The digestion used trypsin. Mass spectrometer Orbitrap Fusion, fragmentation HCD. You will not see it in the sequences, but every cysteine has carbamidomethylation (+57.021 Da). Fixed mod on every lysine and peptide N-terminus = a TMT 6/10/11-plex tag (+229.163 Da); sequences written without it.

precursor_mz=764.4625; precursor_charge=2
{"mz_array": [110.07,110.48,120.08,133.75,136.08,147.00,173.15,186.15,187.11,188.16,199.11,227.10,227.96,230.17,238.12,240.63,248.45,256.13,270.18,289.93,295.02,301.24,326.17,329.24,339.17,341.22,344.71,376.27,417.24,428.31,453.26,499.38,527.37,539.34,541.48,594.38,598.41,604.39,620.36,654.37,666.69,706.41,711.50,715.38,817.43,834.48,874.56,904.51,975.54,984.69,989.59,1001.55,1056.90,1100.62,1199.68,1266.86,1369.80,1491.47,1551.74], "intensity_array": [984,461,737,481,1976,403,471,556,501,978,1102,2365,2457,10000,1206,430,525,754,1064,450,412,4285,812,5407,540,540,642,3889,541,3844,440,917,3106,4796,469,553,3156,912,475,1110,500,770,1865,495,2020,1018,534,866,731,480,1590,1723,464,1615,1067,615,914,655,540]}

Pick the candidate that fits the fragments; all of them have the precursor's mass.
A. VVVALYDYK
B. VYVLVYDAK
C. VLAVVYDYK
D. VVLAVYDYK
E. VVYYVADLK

A: VVVALYDYK.

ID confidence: almost certain, 99%
Peak annotations: imm(Y) at 136.08, cleaved tag at 230.17, int. VVA at 270.18, a1 at 301.24, b1 at 329.24, y1 at 376.27, b2 at 428.31, a3 at 499.38, b3 at 527.37, y2 at 539.34, b4 at 598.41, y3 at 654.37, b5 at 711.50, y4 at 817.43, b6 at 874.56, b7 at 989.59, y6 at 1001.55, y7 at 1100.62, y8 at 1199.68